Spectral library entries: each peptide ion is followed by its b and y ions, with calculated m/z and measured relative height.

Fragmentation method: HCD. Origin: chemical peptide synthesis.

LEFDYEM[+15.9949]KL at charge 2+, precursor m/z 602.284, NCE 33
132.102	20	y1
243.134	100	b2
260.197	20	y2
407.232	18	y3
536.275	9	y4
699.338	15	y5
814.365	14	y6
961.434	33	y7
1090.476	11	y8

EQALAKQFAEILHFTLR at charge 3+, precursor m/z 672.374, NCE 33
175.119	20	y1
258.108	24	b2
288.203	4	y2
329.146	23	b3
337.193	50	y5^2
389.251	17	y3
393.735	16	y6^2
442.230	5	b4
450.277	8	y7^2
513.267	2	b5
514.798	4	y8^2
536.319	64	y4
550.317	5	y9^2
558.788	6	b10^2
615.330	2	b11^2
623.851	11	y10^2
641.362	1	b6
671.872	7	b12^2
673.378	100	y5
687.880	14	y11^2
751.928	30	y12^2
769.420	6	b7
786.462	54	y6
787.446	49	y13^2
843.988	15	y14^2
879.507	27	y15^2
899.546	20	y7
916.489	2	b8
987.526	4	b9
1028.589	19	y8
1099.626	19	y9
1116.568	14	b10
1229.652	5	b11
1246.694	18	y10
1342.737	2	b12
1374.753	10	y11

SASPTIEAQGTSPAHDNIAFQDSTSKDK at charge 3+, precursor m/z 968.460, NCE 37
147.113	15	y1
159.076	100	b2
246.108	30	b3
262.140	43	y2
390.235	44	y3
444.209	11	b5
477.267	49	y4
578.314	28	y5
665.346	70	y6
780.373	33	y7
803.379	23	y14^2
887.424	28	y16^2
908.432	36	y8
1055.500	47	y9
1109.522	25	y21^2
1126.537	67	y10
1239.622	28	y11
1353.664	17	y12
1468.691	15	y13

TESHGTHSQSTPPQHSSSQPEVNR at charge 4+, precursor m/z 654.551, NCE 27
175.119	4	y1
231.098	35	b2
307.666	12	y5^2
318.130	6	b3
375.662	9	b7^2
388.230	6	y3
419.178	15	b8^2
483.207	29	b9^2
488.239	6	y13^3
526.723	13	b10^2
538.241	42	b15^3
567.252	46	b16^3
570.773	25	y10^2
577.247	22	b11^2
596.263	18	b17^3
614.326	72	y5
625.273	17	b18^3
667.960	34	b19^3
683.329	13	y12^2
721.005	17	y20^3
731.855	97	y13^2
738.329	25	b14^2
742.384	8	y6
750.317	11	b7
766.692	27	y21^3
782.379	16	y14^2
795.702	100	y22^3
825.895	32	y15^2
829.416	13	y7
838.717	8	y23^3
889.924	6	y16^2
916.448	31	y8
933.440	8	y17^2
1003.480	32	y9
1153.487	7	b11

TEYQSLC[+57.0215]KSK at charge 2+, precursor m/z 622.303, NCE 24
147.113	8	y1
231.098	53	b2
234.145	12	y2
362.240	6	y3
394.161	12	b3
425.726	1	y7^2
505.734	1	b8^2
507.258	100	y8^2
522.219	7	b4
522.270	13	y4
549.250	1	b9^2
571.779	13	y9^2
609.251	4	b5
635.354	10	y5
722.387	37	y6
850.445	23	y7
882.366	2	b7
1010.461	3	b8
1013.508	40	y8
1097.493	6	b9
1142.551	1	y9

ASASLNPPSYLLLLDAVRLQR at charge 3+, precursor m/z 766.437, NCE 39
159.076	25	b2
175.119	27	y1
230.114	3	b3
303.178	3	y2
317.146	11	b4
371.738	15	y6^2
416.262	8	y3
429.251	1	y7^2
430.230	2	b5
485.793	1	y8^2
542.335	5	y9^2
544.273	2	b6
572.363	3	y4
598.877	10	y10^2
655.419	10	y11^2
736.951	7	y12^2
742.468	33	y6
780.467	17	y13^2
828.993	47	y14^2
857.495	7	y7
877.520	100	y15^2
934.541	21	y16^2
970.579	6	y8
991.083	4	y17^2
1034.599	3	y18^2
1070.118	1	y19^2
1083.663	5	y9
1196.747	5	y10
1309.831	2	y11
1472.895	1	y12
1559.927	1	y13
1656.979	2	y14

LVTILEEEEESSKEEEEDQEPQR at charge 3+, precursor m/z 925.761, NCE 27
175.119	13	y1
213.160	47	b2
314.207	33	b3
400.230	39	y3
427.292	13	b4
529.273	11	y4
657.331	22	y5
772.358	14	y6
860.369	16	y14^2
901.401	21	y7
924.890	12	y15^2
989.411	17	y16^2
1053.933	31	y17^2
1118.454	84	y18^2
1174.996	93	y19^2
1231.538	29	y20^2
1282.062	100	y21^2
1288.529	12	y10